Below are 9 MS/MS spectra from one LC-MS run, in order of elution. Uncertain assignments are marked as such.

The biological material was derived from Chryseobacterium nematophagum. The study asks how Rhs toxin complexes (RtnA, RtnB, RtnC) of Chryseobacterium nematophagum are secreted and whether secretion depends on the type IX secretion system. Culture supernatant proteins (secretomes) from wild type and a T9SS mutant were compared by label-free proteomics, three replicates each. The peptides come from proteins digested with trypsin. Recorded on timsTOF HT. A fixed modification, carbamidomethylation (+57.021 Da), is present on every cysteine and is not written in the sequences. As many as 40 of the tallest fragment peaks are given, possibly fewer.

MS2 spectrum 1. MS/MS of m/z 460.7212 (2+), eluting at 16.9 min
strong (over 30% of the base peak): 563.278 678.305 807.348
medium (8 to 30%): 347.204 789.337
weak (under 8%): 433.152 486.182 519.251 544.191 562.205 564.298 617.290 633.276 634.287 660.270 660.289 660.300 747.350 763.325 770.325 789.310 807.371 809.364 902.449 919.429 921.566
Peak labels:
y3: 347.204
y5: 563.278
y6-H2O: 660.300
y6: 678.305
y7-H2O: 789.337
y7: 807.348
Suggested sequence: IEDTDTAR - secure
Formula: C36H61N11O17; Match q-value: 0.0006; Species: Chryseobacterium nematophagum

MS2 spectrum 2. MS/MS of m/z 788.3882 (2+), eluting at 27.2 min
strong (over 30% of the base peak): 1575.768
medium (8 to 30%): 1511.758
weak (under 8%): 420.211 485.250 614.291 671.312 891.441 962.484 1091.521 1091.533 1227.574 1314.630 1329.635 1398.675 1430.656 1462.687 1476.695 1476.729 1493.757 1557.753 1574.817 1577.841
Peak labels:
y5: 671.312
b11: 1314.630
y12-CH4SO: 1398.675
y12: 1462.687
parent: 1575.768
Suggested sequence: LPGKGWEHM(+15.99)VYDK - probable
Formula: C72H106N18O20S; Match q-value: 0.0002

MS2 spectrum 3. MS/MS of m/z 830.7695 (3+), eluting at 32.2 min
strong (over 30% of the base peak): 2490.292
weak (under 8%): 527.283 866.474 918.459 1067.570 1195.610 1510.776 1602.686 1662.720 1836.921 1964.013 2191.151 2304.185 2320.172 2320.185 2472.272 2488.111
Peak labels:
b5: 527.283
y7: 866.474
y16^2+: 918.459
b10: 1067.570
y10: 1195.610
b14: 1510.776
y17: 1964.013
y19: 2191.151
y20: 2320.172
parent: 2490.292
Suggested sequence: AVENIKPESVVENTNETGKIYR - probable
Formula: C107H176N30O38; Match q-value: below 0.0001; Species: Chryseobacterium nematophagum

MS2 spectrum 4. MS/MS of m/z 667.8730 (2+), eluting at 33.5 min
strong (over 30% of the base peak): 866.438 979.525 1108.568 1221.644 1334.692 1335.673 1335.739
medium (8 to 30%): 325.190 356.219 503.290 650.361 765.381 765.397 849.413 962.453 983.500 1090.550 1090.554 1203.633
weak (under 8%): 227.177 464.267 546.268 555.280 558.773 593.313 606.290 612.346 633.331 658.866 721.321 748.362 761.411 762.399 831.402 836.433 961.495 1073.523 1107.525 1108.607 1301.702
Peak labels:
b2: 227.177
b3: 356.219
y4: 503.290
y9-NH3^2+: 546.268
y5-NH3: 633.331
y5: 650.361
parent-H2O^2+: 658.866
y6-NH3: 748.362
y6: 765.381
y7-NH3: 849.413
y7: 866.438
y8-H2O: 961.495
y8: 979.525
y9-H2O: 1090.554
y9: 1108.568
y10-H2O: 1203.633
y10: 1221.644
Suggested sequence: IIEITDFNKNK - secure
Formula: C60H99N15O19; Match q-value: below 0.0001

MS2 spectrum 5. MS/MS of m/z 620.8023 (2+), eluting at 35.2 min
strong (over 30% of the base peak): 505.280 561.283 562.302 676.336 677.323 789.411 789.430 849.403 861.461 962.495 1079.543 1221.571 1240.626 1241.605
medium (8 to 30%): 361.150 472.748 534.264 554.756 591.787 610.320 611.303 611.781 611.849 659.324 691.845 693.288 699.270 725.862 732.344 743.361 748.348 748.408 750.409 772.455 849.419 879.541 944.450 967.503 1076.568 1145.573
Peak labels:
y9-H2O^2+: 472.748
y5: 534.264
y7: 748.348
y8: 849.403
y9: 962.495
Suggested sequence: MFITDVSNASR - probable
Formula: C52H85N15O18S; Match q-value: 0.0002; Species: Chryseobacterium nematophagum

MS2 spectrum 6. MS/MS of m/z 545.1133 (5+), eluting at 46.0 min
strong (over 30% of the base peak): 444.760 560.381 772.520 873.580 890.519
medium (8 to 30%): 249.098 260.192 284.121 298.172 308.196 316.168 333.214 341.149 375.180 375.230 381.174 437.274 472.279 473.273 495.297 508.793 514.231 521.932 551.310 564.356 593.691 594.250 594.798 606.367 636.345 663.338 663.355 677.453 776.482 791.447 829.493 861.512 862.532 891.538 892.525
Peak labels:
y3: 333.214
int PADG: 341.149
y5: 560.381
y7: 772.520
b7: 776.482
a8: 862.532
y8: 873.580
b8: 890.519
Suggested sequence: VKVQHIANPPADGSSIAYTLVKVVSK - uncertain

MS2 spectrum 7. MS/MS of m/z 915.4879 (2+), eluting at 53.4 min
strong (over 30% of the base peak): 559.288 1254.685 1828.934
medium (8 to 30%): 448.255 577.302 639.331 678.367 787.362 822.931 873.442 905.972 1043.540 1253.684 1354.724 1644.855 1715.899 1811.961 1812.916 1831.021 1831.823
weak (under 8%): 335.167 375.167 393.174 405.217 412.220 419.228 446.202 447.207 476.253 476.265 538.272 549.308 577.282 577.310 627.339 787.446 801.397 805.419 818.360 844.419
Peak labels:
int GIAY: 405.217
a5: 448.255
b5: 476.253
y4: 476.265
a6: 549.308
b6-H2O: 559.288
b6: 577.302
y11^2+: 627.339
y5: 639.331
b8: 787.446
y7: 873.442
y9: 1043.540
y11: 1253.684
b13: 1354.724
Suggested sequence: IASGFTPLGIAYYETVK - probable
Formula: C87H132N18O25; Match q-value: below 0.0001; Species: Chryseobacterium nematophagum

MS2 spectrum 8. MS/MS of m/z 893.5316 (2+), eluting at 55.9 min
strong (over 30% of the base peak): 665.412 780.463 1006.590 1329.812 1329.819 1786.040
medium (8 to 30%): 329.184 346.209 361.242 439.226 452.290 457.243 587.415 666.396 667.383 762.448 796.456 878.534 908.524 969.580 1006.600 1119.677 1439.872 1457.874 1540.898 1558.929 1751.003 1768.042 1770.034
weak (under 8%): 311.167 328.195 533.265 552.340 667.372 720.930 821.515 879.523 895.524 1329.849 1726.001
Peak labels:
b3-H2O: 311.167
b3: 329.184
y3: 361.242
b4-H2O: 439.226
int QPLI: 452.290
b4: 457.243
y5: 587.415
y12^2+: 665.412
b6: 667.383
y13-NH3^2+: 720.930
b7-H2O: 762.448
b7: 780.463
y7: 821.515
y8: 878.534
b8: 908.524
y9: 1006.590
y10: 1119.677
y12: 1329.812
y13-H2O: 1439.872
y13: 1457.874
y14-H2O: 1540.898
y14: 1558.929
Suggested sequence: INTQPLIQGAYLITIK - secure
Formula: C83H140N20O23; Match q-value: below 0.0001

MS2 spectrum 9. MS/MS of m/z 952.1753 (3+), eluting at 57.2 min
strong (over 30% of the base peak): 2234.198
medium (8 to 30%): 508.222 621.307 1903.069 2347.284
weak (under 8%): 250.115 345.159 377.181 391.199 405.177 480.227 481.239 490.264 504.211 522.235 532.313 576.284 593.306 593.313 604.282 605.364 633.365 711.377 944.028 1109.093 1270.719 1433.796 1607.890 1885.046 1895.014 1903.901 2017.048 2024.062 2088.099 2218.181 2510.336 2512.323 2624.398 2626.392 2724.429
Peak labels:
b3: 345.159
int VNY: 377.181
int NYI: 391.199
a4: 480.227
int VNYI: 490.264
b4: 508.222
a5: 593.313
b5-NH3: 604.282
b5: 621.307
y6: 711.377
y20-NH3^2+: 1109.093
y14: 1607.890
y17: 1895.014
y18: 2024.062
y20: 2234.198
y21: 2347.284
y22: 2510.336
y23: 2624.398
Suggested sequence: MVNYIPIEGMVSQNVLNKIHNIEAK - probable
Formula: C126H208N34O37S2; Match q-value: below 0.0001; Species: Chryseobacterium nematophagum